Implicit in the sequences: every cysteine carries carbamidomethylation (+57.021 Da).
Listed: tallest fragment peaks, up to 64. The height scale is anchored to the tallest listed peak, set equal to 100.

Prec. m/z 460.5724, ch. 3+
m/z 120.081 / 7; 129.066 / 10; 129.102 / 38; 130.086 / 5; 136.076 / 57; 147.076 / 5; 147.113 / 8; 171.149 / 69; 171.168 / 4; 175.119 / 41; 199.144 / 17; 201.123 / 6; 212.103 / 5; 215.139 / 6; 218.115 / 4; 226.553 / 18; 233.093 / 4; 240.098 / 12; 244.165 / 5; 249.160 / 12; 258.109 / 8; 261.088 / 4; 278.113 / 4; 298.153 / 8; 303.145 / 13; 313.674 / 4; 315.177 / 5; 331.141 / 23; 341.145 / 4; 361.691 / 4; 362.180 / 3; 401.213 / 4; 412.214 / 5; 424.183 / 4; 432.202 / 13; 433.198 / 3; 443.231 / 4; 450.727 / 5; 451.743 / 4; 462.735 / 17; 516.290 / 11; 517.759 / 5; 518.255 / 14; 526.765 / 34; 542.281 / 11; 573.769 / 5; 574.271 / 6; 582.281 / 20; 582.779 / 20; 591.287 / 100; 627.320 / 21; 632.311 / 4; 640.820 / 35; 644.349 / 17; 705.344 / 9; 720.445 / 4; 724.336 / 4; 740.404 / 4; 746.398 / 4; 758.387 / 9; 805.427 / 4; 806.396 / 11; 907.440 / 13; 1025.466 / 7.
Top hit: VVEQTTYNNRR
Estimated confidence: 99%
Calculated mass: 1378.6953 Da; Bond coverage: 7 of 10; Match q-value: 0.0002; Species: Fervidobacterium pennivorans; Observed mass: 1378.695 Da
Peak annotations:
175.12 y1 +R
361.69 y5²⁺
412.21 y6²⁺ +T
462.74 y7²⁺ +T
526.77 y8²⁺ +Q
591.29 y9²⁺ +E
640.82 y10²⁺ +V
199.14 b2 +VV
542.28 y4-NH3
705.34 y5-NH3
806.40 y6-NH3
907.44 y7-NH3
517.76 y8-H2O²⁺
518.26 y8-NH3²⁺
582.28 y9-H2O²⁺
582.78 y9-NH3²⁺
632.31 y10-NH3²⁺
171.15 a2
240.10 internal EQ-H2O
258.11 internal EQ
278.11 internal YN
136.08 Imm-Y

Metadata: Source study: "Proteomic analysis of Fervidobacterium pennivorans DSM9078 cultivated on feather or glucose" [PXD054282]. The sample under study is from Fervidobacterium pennivorans DSM 9078. Recorded for this sample: strain: DSM 9078; genome: CP003260. Proteins were digested with trypsin. Analysis was carried out on Orbitrap Exploris 480.